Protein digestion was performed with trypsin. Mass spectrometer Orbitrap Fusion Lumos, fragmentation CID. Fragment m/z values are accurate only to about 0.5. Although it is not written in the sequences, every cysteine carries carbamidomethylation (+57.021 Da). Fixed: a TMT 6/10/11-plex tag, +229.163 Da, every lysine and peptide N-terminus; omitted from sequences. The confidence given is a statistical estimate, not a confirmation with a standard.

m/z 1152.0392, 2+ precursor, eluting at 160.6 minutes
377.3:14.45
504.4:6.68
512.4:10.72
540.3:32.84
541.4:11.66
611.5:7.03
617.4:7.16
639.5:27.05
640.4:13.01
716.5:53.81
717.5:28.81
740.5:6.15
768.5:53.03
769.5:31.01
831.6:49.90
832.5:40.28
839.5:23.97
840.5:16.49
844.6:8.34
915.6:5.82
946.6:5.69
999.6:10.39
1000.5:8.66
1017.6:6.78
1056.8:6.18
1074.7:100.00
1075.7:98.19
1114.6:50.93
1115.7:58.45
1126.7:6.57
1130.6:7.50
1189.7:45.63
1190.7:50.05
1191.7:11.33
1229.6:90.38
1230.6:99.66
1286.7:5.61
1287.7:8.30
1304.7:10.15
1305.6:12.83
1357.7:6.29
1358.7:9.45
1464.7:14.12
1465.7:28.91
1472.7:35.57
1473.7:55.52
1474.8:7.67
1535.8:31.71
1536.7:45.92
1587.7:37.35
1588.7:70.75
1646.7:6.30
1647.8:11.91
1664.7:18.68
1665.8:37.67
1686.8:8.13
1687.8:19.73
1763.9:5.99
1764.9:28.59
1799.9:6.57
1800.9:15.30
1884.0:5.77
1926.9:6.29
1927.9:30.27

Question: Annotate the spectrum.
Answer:
504.4  y4
617.4  y5 +L
716.5  y6 +V
831.6  y7 +D
946.6  y8 +D
1017.6  y9 +A
1074.7  y10 +G
1189.7  y11 +D
1304.7  y12 +D
1464.7  y13 +C
1535.8  y14 +A
1664.7  y15 +E
1763.9  y16 +V
1926.9  y17 +Y
377.3  b1 +F
540.3  b2 +Y
639.5  b3 +V
768.5  b4 +E
839.5  b5 +A
999.6  b6 +C
1114.6  b7 +D
1229.6  b8 +D
1357.7  b10 +GA
1472.7  b11 +D
1587.7  b12 +D
1686.8  b13 +V
1799.9  b14 +L
1056.8  y10-H2O
1287.7  y12-NH3
1646.7  y15-H2O
1647.8  y15-NH3
512.4  a2
611.5  a3
740.5  a4
541.4  b2 M+1
640.4  b3 M+1
717.5  y6 M+1
769.5  b4 M+1
840.5  b5 M+1

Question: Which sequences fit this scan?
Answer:
1) FYVEACDDGADDVLTIDR (99%)

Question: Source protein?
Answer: Phosphatidylinositol-3-phosphatase SAC1 (SACM1L, Q9NTJ5), residues 18 to 35.

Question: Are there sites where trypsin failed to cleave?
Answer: None present.

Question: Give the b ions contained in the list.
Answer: b1, b2, b3, b4, b5, b6, b7, b8, b10, b11, b12, b13 and b14.

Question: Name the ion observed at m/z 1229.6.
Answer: m/z 1229.6 is due to b8, that is, the first 8 residues (FYVEACDD), charge 1+.